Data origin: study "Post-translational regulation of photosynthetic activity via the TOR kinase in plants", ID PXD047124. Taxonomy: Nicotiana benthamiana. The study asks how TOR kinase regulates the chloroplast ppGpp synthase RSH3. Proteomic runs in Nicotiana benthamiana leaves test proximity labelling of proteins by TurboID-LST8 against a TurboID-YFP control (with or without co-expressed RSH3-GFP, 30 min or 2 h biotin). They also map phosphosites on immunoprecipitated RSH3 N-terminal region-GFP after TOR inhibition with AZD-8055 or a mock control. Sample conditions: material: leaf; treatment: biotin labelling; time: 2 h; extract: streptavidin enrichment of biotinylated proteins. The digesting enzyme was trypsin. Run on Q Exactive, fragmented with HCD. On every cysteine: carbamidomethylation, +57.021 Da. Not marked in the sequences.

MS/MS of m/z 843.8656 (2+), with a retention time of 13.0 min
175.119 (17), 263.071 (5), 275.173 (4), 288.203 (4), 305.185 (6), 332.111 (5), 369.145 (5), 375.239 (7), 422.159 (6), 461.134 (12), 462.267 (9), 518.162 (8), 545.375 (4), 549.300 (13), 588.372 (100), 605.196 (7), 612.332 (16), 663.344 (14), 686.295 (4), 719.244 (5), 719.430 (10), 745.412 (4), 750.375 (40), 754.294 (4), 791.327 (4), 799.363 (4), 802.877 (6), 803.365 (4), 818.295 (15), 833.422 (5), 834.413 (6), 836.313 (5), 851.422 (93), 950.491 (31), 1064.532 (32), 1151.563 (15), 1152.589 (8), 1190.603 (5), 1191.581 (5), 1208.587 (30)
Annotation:
m/z 288.203: y2 +VR(+14.02)
m/z 375.239: y3 +S
m/z 462.267: y4 +S
m/z 549.300: y5 +S
m/z 663.344: y6 +N
m/z 750.375: y7 +S
m/z 851.422: y8 +T
m/z 950.491: y9 +V
m/z 1064.532: y10 +N
m/z 1151.563: y11 +S
m/z 1208.587: y12 +G
m/z 332.111: b3 +ESD
m/z 836.313: b8
m/z 461.134: b4-18
m/z 818.295: b8-18
m/z 263.071: int(DM(+15.99))
Best hit: ESDM(+15.99)GSNVTSNSSSVR(+14.02)
How sure: 0.40
Other candidates: none of these 0.60
Neutral mass: 1685.717 Da